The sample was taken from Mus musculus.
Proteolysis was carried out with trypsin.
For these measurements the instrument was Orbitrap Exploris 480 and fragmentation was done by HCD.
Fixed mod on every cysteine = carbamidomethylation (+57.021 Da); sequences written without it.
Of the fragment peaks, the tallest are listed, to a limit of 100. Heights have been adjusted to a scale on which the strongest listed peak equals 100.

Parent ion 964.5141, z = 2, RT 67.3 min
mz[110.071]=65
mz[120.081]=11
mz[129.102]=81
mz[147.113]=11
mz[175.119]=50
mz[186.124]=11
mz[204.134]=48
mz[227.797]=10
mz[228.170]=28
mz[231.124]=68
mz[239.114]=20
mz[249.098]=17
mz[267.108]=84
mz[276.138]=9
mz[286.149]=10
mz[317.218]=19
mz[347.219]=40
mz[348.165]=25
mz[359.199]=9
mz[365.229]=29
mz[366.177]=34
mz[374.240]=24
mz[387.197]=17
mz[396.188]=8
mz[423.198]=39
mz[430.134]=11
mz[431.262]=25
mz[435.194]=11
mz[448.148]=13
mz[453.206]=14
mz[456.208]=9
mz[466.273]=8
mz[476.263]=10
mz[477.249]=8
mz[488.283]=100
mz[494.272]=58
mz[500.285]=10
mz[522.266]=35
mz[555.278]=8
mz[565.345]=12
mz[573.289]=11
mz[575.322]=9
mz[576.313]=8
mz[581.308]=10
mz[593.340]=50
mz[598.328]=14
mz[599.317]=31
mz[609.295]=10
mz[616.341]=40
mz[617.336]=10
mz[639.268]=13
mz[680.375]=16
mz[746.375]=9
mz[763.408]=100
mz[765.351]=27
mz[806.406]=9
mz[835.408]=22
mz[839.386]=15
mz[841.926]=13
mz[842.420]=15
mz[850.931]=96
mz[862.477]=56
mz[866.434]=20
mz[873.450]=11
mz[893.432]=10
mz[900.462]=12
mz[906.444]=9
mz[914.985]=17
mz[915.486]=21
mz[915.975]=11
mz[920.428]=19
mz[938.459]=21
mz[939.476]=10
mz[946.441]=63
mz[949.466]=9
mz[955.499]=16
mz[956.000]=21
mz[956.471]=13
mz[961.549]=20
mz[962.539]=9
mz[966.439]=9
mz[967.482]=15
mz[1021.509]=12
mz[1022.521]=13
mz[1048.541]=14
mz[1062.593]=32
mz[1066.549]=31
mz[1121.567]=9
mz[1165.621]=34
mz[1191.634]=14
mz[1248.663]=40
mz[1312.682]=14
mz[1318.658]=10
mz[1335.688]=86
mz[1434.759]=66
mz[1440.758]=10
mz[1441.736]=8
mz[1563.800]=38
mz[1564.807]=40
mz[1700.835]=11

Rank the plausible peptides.
VKHEVSGETVVFQGGGLGK
Match probability: 0.99

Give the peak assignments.
- 147.113: y1 +K
- 204.134: y2 +G
- 317.218: y3 +L
- 374.240: y4 +G
- 431.262: y5 +G
- 488.283: y6 +G
- 616.341: y7 +Q
- 763.408: y8 +F
- 862.477: y9 +V
- 961.549: y10 +V
- 1062.593: y11 +T
- 1191.634: y12 +E
- 1248.663: y13 +G
- 1335.688: y14 +S
- 1434.759: y15 +V
- 1563.800: y16 +E
- 850.931: y17^2 +H
- 914.985: y18^2 +K
- 228.170: b2 +VK
- 365.229: b3 +H
- 494.272: b4 +E
- 593.340: b5 +V
- 680.375: b6 +S
- 866.434: b8 +GE
- 967.482: b9 +T
- 1066.549: b10 +V
- 1165.621: b11 +V
- 1312.682: b12 +F
- 1440.758: b13 +Q
- 806.406: b16^2 +GGG
- 129.102: y1-H2O
- 186.124: y2-H2O
- 599.317: y7-NH3
- 746.375: y8-NH3
- 1318.658: y14-NH3
- 841.926: y17-H2O^2
- 842.420: y17-NH3^2
- 347.219: b3-H2O
- 476.263: b4-H2O
- 477.249: b4-NH3
- 576.313: b5-NH3
- 949.466: b9-H2O
- 1048.541: b10-H2O
- 565.345: a5
- 955.499: p-H2O^2
- 956.000: p-NH3^2
- 239.114: HE-CO internal
- 249.098: HE-H2O internal
- 267.108: HE internal
- 348.165: HEV-H2O internal
- 366.177: HEV internal
- 453.206: HEVS internal
- 110.071: Imm-H
- 120.081: Imm-F
- 915.486: y18^2 isotope
- 1564.807: y16 isotope

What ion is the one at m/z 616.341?
For m/z 616.341, the assignment is y7: the last 7 residues (QGGGLGK), charge 1+.